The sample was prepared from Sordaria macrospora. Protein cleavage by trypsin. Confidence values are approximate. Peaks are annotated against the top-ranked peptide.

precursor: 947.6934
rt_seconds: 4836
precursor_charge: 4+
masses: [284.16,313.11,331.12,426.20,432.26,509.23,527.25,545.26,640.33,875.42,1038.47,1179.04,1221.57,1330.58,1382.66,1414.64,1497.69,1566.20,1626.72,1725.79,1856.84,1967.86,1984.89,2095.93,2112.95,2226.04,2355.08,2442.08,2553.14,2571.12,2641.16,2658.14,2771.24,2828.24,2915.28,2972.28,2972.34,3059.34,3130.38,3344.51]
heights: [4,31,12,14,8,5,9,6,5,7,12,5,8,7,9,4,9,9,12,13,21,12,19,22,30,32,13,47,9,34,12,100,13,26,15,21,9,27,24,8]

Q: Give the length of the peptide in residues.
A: Peptide length = 34 residues.

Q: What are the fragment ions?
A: 432.26 [y3], 875.42 [y7], 1038.47 [y8], 1382.66 [y11], 1497.69 [y12], 1626.72 [y13], 1725.79 [y14], 1856.84 [y15], 1984.89 [y16], 2112.95 [y17], 2226.04 [y18], 2355.08 [y19], 2442.08 [y20], 1221.57 [y20++], 2571.12 [y21], 2658.14 [y22], 2771.24 [y23], 2828.24 [y24], 1414.64 [y24++], 2915.28 [y25], 2972.34 [y26], 3059.34 [y27], 3130.38 [y28], 3344.51 [y30], 331.12 [b3], 545.26 [b5], 1967.86 [y16-NH3], 2095.93 [y17-NH3], 2553.14 [y21-H2O], 2641.16 [y22-NH3], 313.11 [b3-H2O], 426.20 [b4-H2O], 527.25 [b5-H2O], 640.33 [b6-H2O]

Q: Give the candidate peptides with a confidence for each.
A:
1) DQSITIASGSGLSESEIQQMVEDSEKYAEQDKER | 0.99

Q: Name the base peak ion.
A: The peak at m/z 2658.14 belongs to y22, i.e. the last 22 residues (SESEIQQMVEDSEKYAEQDKER), charge 1+.

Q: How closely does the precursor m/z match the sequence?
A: By calculation the m/z is 947.6917, which means an error of +1.8 ppm.

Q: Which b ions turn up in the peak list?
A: b3 and b5.